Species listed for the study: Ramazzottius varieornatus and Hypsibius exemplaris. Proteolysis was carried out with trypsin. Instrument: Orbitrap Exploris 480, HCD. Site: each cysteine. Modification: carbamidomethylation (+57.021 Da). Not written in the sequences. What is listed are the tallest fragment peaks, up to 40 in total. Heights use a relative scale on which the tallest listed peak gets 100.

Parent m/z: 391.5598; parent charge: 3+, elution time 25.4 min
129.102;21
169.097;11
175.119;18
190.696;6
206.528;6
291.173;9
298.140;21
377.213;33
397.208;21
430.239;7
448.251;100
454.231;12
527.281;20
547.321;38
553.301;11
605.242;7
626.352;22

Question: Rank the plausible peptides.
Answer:
#1 TKPAEVVATTR: 0.99

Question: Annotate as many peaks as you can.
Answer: internal-PA = 169.097; y1 = 175.119; internal-PAE = 298.140; y3 = 377.213; internal-PAEV = 397.208; y4-H2O = 430.239; y4 = 448.251; b5 = 527.281; y5 = 547.321; b6 = 626.352

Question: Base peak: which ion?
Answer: Ion: y4. m/z: 448.251. Corresponds to the last 4 residues (ATTR), charge 1+.

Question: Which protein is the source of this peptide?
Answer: Elongation factor 2 (BV898_00862, A0A1W0XCE6, Hypsibius exemplaris), residues 817 to 827.